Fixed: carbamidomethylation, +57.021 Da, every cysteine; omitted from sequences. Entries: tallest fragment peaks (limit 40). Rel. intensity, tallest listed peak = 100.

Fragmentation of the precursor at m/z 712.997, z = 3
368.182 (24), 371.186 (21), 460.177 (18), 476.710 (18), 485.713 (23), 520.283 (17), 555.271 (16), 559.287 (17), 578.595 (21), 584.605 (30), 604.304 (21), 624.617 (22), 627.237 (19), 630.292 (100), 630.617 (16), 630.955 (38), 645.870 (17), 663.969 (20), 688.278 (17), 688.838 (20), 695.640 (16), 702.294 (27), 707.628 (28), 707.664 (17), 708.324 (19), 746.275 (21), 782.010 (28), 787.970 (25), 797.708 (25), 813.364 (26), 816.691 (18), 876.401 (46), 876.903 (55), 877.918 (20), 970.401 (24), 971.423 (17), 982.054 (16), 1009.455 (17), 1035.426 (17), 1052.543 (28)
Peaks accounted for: y11++ (688.838), y14++ (876.401), y14+++ (584.605), y15+++ (630.292), y16+++ (663.969), b10++ (627.237), y14++ isotope (876.903)
What it could be:
  FTHPYDDFDDLSQPQRR, 0.60
  something unlisted, 0.40
Observed mass: 2135.969 Da

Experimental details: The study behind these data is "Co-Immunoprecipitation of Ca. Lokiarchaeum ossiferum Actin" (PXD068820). Biological source: Candidatus Lokiarchaeum ossiferum. Sample conditions: material: formaldehyde-crosslinked cell lysate; treatment: anti-Lokiactin antibody pull-down; extract: immunoprecipitation, on-bead digest. enzyme=trypsin. Instrument | timsTOF HT.